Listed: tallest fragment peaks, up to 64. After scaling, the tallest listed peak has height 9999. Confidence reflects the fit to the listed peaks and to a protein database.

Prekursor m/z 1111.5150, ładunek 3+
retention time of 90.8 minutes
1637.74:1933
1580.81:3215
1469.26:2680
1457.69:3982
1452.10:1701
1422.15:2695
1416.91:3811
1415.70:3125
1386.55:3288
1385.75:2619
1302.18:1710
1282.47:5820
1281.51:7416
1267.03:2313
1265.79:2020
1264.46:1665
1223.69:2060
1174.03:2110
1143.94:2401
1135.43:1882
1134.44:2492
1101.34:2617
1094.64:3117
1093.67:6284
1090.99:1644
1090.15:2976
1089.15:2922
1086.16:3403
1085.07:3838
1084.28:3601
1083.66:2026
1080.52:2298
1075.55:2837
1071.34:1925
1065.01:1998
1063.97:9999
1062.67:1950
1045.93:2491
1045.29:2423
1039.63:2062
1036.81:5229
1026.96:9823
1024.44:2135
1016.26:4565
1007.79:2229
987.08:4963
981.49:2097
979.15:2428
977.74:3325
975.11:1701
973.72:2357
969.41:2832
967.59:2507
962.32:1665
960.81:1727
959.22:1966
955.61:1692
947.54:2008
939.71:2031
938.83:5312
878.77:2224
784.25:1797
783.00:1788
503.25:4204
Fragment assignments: 503.25 is y5, 947.54 is y8, 1385.75 is y11, 977.74 is y17^2, 1026.96 is y18^2, 1174.03 is y20^2, 1452.10 is y26^2, 1134.44 is b12, 1281.51 is b13, 938.83 is b19^2, 1415.70 is b26^2, 784.25 is b9-18, 1264.46 is b13-17, 1135.43 is b12 M+1, 1282.47 is b13 M+1
Call: LSGGDDDAAGQFFPEAAQVAYQM[Oxidation]W[Oxidation]ELSAVAR (40%); else something unlisted (60%)
Neutral mass: 3331.523 Da

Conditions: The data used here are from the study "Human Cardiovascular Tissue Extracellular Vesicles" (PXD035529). Experimental condition: organism: Homo sapiens; material: carotid artery tissue extracellular vesicles. Proteins were digested with trypsin. These are CID spectra acquired on Orbitrap Fusion Lumos. Expect fragment mass errors of up to 0.5 m/z.